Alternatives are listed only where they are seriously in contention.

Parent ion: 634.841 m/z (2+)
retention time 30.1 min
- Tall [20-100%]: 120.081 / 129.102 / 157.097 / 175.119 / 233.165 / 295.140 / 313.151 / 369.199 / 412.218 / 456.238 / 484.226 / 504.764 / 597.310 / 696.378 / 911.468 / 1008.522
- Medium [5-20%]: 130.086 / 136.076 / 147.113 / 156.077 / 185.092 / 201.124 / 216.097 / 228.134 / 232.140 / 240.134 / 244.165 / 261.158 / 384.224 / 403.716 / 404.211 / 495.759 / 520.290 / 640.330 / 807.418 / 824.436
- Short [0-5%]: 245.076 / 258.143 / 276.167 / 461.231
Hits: {"FLPSQVIDHGR": 0.99}
Modifications: none
Formula: C57H89N17O16
Theoretical neutral mass: 1267.6673 Da
Cleavages seen: 9 of 10
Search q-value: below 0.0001
Taxon: Mus musculus
Stretches of unproven order: F1-L2
Peaks accounted for: 120.08 immonium F; 157.10 int(PS-CO); 175.12 y1; 185.09 int(PS); 216.10 int(SQ); 228.13 int(QV); 232.14 y2; 233.17 a2; 261.16 b2; 295.14 int(PSQ-H2O); 313.15 int(PSQ); 369.20 y3; 403.72 y7-H2O 2+; 404.21 y7-NH3 2+; 412.22 int(PSQV); 456.24 y8 2+; 484.23 y4; 495.76 y9-H2O 2+; 504.76 y9 2+; 597.31 y5; 640.33 int(PSQVID); 696.38 y6; 807.42 y7-NH3; 824.44 y7; 911.47 y8; 1008.52 y9

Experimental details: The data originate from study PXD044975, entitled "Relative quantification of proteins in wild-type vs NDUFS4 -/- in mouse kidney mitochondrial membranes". Organism: Mus musculus. Conditions of this sample: material: kidney mitochondrial membranes; genotype: wild type; health: healthy; time: age 4-5 weeks. Cleavage enzyme: trypsin. MS/MS on Q Exactive HF, fragmentation by HCD.